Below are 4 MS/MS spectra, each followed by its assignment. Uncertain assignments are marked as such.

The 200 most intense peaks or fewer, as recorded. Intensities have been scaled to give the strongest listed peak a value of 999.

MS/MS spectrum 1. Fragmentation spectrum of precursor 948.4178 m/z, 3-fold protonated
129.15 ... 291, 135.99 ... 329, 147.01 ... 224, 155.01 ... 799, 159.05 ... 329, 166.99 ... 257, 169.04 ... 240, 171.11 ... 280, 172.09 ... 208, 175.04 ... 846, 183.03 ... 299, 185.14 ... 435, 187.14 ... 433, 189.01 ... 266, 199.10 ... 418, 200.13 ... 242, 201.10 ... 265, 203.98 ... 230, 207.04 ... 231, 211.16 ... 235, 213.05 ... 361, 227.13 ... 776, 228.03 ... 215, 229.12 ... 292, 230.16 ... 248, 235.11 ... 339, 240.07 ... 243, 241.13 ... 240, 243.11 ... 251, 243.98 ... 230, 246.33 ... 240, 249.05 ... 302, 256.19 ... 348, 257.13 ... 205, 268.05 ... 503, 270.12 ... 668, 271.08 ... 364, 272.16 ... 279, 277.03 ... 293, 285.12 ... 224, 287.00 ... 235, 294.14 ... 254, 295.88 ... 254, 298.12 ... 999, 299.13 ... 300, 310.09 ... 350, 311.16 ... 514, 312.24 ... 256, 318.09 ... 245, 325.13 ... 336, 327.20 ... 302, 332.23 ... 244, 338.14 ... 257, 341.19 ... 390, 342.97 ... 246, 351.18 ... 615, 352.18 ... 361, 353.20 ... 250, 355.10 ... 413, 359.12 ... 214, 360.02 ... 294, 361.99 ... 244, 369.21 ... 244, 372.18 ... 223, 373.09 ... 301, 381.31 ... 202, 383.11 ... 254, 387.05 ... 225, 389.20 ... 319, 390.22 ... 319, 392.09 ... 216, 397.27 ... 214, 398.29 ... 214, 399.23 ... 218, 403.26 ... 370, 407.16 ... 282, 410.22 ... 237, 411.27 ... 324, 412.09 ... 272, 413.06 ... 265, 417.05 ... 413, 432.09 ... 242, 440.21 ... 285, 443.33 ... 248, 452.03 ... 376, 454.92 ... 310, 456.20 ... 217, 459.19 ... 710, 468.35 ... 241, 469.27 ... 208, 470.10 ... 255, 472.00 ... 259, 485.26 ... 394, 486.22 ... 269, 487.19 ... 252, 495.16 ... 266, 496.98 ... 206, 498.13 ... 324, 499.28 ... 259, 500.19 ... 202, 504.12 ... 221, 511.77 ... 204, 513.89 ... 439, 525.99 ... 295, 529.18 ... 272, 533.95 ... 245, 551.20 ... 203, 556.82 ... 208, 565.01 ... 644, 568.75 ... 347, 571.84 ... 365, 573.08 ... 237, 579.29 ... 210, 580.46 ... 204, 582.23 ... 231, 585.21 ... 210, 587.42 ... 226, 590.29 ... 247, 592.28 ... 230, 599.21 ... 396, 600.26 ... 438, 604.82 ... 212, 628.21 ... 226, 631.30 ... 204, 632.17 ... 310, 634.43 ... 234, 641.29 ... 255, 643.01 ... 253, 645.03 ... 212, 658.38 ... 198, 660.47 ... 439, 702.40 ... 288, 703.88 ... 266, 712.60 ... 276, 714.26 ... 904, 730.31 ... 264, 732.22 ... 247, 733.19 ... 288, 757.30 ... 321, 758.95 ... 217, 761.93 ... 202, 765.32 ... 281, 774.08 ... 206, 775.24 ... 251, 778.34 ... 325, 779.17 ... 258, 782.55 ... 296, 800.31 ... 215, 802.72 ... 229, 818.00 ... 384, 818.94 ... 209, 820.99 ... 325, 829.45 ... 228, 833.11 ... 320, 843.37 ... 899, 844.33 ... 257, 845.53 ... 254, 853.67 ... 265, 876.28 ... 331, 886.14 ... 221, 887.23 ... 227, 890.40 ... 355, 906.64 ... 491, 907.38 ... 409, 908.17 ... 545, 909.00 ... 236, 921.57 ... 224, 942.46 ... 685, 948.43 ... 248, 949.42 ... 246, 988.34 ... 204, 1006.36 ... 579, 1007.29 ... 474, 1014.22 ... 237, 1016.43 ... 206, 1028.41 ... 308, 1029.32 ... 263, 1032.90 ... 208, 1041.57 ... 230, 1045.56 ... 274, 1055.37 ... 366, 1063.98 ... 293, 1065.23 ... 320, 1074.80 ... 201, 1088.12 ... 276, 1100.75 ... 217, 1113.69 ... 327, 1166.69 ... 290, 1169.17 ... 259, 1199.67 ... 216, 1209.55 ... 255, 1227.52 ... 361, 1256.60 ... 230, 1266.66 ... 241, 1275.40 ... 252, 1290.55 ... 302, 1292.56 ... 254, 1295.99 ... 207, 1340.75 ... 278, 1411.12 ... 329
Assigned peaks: none made
Putative IDs: none found

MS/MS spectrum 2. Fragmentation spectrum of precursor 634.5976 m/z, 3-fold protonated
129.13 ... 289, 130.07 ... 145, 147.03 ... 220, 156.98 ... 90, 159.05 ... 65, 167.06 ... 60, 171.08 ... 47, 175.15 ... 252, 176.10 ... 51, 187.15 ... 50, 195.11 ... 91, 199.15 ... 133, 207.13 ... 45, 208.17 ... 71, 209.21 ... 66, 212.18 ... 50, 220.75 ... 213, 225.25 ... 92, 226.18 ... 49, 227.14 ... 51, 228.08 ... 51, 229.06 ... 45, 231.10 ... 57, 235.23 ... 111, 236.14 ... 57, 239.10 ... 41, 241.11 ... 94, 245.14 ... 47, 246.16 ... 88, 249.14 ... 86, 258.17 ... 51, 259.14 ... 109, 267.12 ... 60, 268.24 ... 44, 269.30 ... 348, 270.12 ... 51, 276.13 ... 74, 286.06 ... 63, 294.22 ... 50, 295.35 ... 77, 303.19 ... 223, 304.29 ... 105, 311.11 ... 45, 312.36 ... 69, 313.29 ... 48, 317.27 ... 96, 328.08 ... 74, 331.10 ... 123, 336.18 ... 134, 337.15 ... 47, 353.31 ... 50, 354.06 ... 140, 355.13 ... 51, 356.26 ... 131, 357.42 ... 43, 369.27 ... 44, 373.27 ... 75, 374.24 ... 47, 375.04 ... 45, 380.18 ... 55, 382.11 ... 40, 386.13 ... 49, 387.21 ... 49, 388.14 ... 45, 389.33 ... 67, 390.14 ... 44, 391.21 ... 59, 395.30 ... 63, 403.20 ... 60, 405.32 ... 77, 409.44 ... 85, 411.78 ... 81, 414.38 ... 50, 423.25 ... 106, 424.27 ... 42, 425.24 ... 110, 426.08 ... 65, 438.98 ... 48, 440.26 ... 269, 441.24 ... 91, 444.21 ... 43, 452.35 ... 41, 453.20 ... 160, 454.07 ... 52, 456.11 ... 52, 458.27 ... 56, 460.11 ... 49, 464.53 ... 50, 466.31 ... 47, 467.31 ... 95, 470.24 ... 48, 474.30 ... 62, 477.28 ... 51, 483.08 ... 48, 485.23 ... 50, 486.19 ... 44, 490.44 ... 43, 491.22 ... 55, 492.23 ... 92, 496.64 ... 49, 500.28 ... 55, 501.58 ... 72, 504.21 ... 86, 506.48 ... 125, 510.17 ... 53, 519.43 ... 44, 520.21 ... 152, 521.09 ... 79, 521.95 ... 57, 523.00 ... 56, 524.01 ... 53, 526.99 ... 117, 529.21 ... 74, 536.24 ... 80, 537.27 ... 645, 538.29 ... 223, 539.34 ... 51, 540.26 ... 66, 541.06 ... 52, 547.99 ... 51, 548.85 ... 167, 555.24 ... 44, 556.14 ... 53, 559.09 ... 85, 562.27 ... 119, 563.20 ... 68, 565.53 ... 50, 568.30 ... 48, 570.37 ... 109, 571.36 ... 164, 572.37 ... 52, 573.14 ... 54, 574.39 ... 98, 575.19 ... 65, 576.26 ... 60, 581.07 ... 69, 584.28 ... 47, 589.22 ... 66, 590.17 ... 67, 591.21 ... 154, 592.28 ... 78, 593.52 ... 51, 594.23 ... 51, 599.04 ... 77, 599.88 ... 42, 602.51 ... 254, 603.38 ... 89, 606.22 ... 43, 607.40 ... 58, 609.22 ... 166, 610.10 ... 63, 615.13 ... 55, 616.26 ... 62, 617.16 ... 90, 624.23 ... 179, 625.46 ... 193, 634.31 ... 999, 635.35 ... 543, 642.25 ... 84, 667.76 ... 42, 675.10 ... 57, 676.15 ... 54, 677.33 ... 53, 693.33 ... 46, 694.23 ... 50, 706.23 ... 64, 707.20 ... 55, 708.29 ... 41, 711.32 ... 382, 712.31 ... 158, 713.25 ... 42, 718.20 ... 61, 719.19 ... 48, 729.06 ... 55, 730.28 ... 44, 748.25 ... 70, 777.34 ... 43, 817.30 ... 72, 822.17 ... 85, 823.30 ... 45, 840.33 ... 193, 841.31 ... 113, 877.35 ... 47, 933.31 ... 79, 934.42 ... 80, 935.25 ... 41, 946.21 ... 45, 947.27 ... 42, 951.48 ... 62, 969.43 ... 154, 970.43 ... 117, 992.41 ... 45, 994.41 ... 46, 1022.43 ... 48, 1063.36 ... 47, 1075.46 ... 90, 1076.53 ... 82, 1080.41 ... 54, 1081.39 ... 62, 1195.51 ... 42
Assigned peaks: 175.15 (y1 +R); 303.19 (y2 +Q); 440.26 (y3 +H); 220.75 (y3^2); 537.27 (y4 +P); 269.30 (y4^2); 624.23 (y5 +S); 711.32 (y6 +S); 840.33 (y7 +E); 969.43 (y8 +E); 485.23 (y8^2); 1195.51 (y10 +PE); 187.15 (b2 +VS); 453.20 (b4 +EH); 540.26 (b5 +S); 933.31 (b8 +S[Phospho]PE); 467.31 (b8^2); 520.21 (y4-NH3); 693.33 (y6-H2O); 609.22 (b6-H3PO4); 441.24 (y3 M+1); 454.07 (b4 M+1); 538.29 (y4 M+1); 610.10 (b6-H3PO4 M+1); 712.31 (y6 M+1); 841.31 (y7 M+1); 970.43 (y8 M+1)
Putative IDs: {"VSEHSS[Phospho]PEEESSPHQR": 0.85, "VSEHS[Phospho]SPEEESSPHQR": 0.05, "VS[Phospho]EHSSPEEESSPHQR": 0.05}
Localization is not certain.
Calculated monoisotopic mass: 1900.7589 Da; Bond coverage: 12 of 15; Species: Rattus norvegicus

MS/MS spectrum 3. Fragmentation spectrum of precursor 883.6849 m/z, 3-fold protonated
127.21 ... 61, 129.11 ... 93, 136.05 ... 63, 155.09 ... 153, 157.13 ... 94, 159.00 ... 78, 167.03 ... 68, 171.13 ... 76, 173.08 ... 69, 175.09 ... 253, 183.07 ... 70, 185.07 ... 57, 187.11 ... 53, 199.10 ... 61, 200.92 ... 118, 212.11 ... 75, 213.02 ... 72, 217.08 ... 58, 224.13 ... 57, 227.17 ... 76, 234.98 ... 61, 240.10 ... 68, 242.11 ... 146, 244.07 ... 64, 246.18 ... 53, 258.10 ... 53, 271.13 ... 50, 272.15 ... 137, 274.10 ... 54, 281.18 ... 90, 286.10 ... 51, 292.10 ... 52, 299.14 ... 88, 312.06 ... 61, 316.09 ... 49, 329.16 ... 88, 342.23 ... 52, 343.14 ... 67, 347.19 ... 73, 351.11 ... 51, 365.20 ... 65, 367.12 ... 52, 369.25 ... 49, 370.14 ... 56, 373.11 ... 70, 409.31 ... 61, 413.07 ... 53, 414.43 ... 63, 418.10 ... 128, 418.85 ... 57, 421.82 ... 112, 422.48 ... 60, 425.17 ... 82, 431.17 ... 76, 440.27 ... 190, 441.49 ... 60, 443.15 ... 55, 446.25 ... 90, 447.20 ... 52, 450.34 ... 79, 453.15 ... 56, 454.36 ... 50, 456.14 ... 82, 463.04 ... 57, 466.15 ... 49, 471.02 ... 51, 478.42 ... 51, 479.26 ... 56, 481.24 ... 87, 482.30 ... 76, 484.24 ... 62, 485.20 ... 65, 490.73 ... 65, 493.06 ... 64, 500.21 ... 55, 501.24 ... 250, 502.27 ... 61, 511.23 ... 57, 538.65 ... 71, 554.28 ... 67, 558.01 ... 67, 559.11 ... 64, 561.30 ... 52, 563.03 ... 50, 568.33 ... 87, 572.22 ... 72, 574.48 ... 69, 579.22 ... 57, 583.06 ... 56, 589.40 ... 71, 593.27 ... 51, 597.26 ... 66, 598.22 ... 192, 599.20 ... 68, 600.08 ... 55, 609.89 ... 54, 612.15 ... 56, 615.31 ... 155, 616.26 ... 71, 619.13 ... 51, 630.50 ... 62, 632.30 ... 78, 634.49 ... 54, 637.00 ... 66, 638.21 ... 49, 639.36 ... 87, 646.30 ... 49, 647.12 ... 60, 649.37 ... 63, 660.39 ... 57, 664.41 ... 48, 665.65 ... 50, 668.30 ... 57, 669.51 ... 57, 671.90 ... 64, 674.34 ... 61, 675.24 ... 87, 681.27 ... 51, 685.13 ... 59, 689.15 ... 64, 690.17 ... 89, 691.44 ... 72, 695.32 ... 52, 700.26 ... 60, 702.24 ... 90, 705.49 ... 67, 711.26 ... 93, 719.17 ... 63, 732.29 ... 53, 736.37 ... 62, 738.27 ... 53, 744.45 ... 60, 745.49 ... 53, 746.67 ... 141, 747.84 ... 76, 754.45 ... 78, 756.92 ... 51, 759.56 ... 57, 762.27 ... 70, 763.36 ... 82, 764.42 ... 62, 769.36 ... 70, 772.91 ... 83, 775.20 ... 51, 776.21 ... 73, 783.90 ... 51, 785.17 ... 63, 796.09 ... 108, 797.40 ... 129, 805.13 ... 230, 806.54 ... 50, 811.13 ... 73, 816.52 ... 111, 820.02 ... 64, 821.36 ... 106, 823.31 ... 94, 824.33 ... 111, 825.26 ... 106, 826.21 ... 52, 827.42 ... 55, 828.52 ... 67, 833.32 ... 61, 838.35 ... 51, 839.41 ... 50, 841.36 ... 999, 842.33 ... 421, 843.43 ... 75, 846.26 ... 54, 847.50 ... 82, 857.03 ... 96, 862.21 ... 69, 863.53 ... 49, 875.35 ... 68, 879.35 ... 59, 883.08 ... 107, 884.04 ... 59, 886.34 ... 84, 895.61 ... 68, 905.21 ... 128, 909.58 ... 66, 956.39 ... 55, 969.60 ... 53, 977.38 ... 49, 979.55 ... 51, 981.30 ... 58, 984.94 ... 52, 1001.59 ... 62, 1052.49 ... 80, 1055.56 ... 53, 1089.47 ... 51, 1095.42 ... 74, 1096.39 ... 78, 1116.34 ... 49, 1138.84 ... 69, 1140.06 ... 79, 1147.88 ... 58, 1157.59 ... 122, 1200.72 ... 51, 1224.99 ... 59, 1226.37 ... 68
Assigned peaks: none made
Putative IDs: no reliable match

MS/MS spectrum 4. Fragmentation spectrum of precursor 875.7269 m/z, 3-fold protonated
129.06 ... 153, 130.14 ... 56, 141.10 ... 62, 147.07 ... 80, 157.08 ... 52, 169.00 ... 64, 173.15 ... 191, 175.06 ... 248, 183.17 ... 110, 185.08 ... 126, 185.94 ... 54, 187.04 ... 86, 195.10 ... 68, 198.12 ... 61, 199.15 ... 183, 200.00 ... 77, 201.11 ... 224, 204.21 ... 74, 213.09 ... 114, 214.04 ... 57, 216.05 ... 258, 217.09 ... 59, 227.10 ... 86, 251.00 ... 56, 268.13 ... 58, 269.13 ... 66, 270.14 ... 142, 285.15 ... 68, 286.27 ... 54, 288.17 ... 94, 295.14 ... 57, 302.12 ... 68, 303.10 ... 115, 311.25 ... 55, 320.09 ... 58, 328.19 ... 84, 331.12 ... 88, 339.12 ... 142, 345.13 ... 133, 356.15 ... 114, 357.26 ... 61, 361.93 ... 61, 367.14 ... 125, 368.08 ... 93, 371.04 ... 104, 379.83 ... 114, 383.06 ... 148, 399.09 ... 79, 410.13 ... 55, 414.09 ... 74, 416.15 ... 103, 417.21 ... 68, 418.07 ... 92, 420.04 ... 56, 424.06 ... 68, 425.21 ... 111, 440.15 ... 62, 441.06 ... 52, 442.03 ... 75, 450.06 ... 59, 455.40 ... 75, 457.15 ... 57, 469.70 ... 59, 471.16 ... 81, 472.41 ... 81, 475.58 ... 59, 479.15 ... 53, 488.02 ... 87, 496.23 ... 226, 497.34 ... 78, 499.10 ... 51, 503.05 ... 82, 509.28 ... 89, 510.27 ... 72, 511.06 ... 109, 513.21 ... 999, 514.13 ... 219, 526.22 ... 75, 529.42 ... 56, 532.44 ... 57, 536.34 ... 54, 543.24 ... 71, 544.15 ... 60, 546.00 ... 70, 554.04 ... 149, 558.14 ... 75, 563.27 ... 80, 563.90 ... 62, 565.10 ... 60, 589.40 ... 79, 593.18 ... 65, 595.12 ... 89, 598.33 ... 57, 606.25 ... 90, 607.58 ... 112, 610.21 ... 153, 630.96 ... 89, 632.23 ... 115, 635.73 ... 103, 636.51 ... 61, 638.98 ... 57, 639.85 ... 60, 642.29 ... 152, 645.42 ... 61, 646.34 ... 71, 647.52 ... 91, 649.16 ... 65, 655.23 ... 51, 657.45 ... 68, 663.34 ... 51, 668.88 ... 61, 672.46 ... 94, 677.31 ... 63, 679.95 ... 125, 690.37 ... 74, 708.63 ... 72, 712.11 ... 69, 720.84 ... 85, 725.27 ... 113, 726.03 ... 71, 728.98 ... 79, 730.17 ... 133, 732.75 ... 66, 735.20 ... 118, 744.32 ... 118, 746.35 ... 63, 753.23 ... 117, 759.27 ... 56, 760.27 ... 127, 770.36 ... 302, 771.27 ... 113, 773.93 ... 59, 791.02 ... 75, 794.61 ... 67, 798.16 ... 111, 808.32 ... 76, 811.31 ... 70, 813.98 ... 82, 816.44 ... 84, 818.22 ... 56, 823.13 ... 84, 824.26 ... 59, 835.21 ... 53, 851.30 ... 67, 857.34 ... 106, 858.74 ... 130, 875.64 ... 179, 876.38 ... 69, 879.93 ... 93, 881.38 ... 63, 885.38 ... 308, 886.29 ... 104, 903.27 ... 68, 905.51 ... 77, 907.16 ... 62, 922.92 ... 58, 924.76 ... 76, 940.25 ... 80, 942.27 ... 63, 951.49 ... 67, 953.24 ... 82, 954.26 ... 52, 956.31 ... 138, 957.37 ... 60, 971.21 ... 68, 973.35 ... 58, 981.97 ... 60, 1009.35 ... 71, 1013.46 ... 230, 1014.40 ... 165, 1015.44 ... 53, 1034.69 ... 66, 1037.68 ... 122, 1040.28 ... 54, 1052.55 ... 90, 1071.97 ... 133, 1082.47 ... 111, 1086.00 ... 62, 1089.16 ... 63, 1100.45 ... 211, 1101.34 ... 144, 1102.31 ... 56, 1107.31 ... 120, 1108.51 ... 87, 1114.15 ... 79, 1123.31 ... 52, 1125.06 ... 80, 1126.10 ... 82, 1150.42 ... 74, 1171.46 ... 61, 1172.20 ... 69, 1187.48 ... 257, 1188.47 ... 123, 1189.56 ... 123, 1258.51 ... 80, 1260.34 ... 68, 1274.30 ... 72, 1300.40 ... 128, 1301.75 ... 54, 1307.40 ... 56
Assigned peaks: 175.06 (y1 +R); 303.10 (y2 +Q); 416.15 (y3 +L); 513.21 (y4 +P); 642.29 (y5 +E); 770.36 (y6 +Q); 885.38 (y7 +D); 956.31 (y8 +A); 1013.46 (y9 +G); 1100.45 (y10 +S); 1187.48 (y11 +S); 216.05 (b2 +TN); 383.06 (b3 +S[Phospho]); 595.12 (b5 +PD); 496.23 (y4-NH3); 1082.47 (y10-H2O); 610.21 (b6-H3PO4); 725.27 (b7-H3PO4); 940.25 (b9-H3PO4); 1107.31 (b10-H2O); 497.34 (y4-NH3 M+1); 514.13 (y4 M+1); 771.27 (y6 M+1); 886.29 (y7 M+1); 957.37 (y8 M+1); 1014.40 (y9 M+1); 1101.34 (y10 M+1); 1188.47 (y11 M+1)
Putative IDs: {"TNS[Phospho]PDLDSQSLSLSSGADQEPLQR": 0.98}
Calculated monoisotopic mass: 2624.1603 Da; Bond coverage: 14 of 23; Species: Rattus norvegicus

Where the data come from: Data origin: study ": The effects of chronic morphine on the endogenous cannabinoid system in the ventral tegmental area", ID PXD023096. The sample material stems from Rattus norvegicus. MS/MS acquired on Orbitrap Fusion Lumos. The fragment scans are low resolution (about ±0.5 m/z).